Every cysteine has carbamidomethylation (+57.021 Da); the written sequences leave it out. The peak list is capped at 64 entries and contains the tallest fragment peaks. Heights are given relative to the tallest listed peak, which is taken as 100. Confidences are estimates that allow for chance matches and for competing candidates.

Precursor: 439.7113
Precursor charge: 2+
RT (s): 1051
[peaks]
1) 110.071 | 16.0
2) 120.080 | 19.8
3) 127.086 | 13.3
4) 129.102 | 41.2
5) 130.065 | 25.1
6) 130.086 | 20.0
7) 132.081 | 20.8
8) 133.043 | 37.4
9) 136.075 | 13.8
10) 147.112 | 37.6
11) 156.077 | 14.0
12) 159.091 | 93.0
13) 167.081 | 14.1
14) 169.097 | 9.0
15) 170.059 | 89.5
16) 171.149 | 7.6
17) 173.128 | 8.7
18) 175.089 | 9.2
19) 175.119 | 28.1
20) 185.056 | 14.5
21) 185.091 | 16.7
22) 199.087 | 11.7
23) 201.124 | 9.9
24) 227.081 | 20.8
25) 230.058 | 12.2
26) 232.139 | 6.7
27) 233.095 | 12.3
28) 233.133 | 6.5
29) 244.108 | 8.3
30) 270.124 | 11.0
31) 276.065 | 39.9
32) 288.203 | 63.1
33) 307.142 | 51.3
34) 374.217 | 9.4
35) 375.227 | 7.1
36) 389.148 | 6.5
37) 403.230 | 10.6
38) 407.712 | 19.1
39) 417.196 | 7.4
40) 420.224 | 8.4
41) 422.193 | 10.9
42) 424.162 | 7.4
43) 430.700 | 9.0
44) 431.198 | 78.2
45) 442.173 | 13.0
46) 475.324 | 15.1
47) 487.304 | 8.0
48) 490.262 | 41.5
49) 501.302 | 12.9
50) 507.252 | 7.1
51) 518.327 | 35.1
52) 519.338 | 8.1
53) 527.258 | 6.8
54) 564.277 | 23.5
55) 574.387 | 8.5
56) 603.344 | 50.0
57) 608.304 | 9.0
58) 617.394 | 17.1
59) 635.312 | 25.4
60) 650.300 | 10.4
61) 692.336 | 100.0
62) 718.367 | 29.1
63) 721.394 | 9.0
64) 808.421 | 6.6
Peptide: WGAGSICK
P(correct): 0.99
Chemical formula: C38H59N11O11S; Error: -4.1 ppm; Share of listed intensity explained: 38%; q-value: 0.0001; Organism: Homo sapiens; Observed mass: 877.408 Da
Annotation:
y7: 692.336
immonium W: 159.091
precursor-17^2: 431.198
y2: 307.142
y1-18: 129.102
y1: 147.112
immonium C(cam): 133.043
y6: 635.312
y5: 564.277
y1-17: 130.086
precursor-18^2: 430.700
y3: 420.224
b2: 244.108
y4: 507.252

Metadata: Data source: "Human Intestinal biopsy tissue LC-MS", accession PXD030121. Sample organism: Homo sapiens. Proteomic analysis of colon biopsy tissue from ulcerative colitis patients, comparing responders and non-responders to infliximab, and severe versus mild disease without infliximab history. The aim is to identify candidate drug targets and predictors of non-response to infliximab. Sample conditions: material: colon biopsy tissue; clinical group: severe ulcerative colitis; treatment: none (no infliximab history). The proteins had been digested by trypsin. Recorded with HCD fragmentation (instrument: Orbitrap Exploris 480).